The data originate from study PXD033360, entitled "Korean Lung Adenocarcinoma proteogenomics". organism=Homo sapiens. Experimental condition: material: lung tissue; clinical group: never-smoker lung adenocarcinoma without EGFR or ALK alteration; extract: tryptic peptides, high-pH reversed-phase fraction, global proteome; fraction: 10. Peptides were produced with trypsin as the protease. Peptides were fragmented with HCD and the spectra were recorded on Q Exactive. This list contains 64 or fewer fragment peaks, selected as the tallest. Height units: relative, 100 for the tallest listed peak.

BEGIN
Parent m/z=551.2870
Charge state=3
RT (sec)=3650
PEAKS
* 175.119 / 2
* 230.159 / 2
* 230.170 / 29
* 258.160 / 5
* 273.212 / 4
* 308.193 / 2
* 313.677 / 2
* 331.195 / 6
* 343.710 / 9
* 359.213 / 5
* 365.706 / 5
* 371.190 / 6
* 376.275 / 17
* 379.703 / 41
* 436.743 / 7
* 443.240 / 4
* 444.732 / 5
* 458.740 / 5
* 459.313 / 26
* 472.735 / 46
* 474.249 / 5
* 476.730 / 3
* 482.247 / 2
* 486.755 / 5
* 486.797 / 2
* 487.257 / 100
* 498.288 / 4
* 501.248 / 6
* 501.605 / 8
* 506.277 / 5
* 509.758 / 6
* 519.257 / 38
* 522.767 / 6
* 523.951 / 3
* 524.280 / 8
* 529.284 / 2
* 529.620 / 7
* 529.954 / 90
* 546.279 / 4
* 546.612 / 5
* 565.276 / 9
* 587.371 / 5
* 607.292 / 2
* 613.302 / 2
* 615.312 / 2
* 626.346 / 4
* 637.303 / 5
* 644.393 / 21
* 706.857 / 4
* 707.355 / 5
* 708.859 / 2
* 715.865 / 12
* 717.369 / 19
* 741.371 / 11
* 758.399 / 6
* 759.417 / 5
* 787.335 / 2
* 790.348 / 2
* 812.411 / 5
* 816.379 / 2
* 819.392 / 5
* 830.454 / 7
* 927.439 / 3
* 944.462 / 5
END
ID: [TMT6plex]-ERQDADGQM[Oxidation]K[TMT6plex] (confident)
Modifications: a TMT 6/10/11-plex tag on the N-terminus, oxidation on M9 and a TMT 6/10/11-plex tag on K10; Molecular formula: C61[13C]8H116N18[15N]2O24S; Theoretical neutral mass: 1650.8401 Da; Precursor mass error: -0.6 ppm; Backbone bonds with an ion: 7 of 9; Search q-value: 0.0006; Protein: Rho-associated protein kinase 2 (ROCK2, O75116); Residues whose order the peaks leave open: Q3-D4, A5-D6
Assignments: 230.170: tag ion | 258.160: b2 2+ | 313.677: b3-NH3 2+ | 359.213: b1 | 371.190: b4-NH3 2+ | 376.275: y1 | 379.703: b4 2+ | 459.313: y2-CH4SO | 472.735: b6 2+ | 498.288: b2-NH3 | 501.248: b7 2+ | 529.954: prec-CH4SO 3+ | 565.276: b8 2+ | 587.371: y3-CH4SO | 626.346: b3-NH3 | 644.393: y4-CH4SO | 741.371: b4-NH3 | 758.399: b4 | 759.417: y5-CH4SO | 812.411: b5-NH3 | 830.454: y6-CH4SO | 927.439: b6-NH3 | 944.462: b6